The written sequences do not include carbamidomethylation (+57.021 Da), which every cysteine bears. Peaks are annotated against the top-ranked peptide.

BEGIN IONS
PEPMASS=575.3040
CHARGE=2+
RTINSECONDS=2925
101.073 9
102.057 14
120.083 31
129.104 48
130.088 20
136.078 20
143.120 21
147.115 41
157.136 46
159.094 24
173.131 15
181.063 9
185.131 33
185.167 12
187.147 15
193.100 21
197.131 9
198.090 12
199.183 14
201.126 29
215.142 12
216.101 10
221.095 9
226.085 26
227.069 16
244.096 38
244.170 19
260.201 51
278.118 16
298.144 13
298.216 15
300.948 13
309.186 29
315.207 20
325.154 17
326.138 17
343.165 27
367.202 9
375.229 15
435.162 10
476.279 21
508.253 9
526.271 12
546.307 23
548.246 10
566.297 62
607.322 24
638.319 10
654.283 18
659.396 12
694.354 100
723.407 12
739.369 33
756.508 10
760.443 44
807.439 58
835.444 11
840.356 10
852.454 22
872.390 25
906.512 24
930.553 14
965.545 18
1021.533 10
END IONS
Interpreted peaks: 101.073 = a1; 129.104 = y1-18; 130.088 = y1-17; 147.115 = y1; 173.131 = internal LS-28; 201.126 = internal LS; 216.101 = a2; 226.085 = b2-18; 227.069 = b2-17; 244.096 = b2; 260.201 = y2; 325.154 = b3-18; 326.138 = b3-17; 343.165 = b3; 375.229 = y3; 435.162 = internal SMTD; 476.279 = y4; 566.297 = p-18^2; 607.322 = y5; 694.354 = y6; 807.439 = y7; 872.390 = b8-18; 906.512 = y8; 1021.533 = y9
Peptide call: QDVLSMTDLK [99%]
PTMs: none
Calculated mass: 1148.5747 Da
Precursor mass error: +16.3 ppm
Neutral mass: 1148.593 Da

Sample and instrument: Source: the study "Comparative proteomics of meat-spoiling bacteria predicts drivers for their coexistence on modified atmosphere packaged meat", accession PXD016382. Digestion: trypsin. Mass spectrometer Q Exactive HF-X, fragmentation HCD.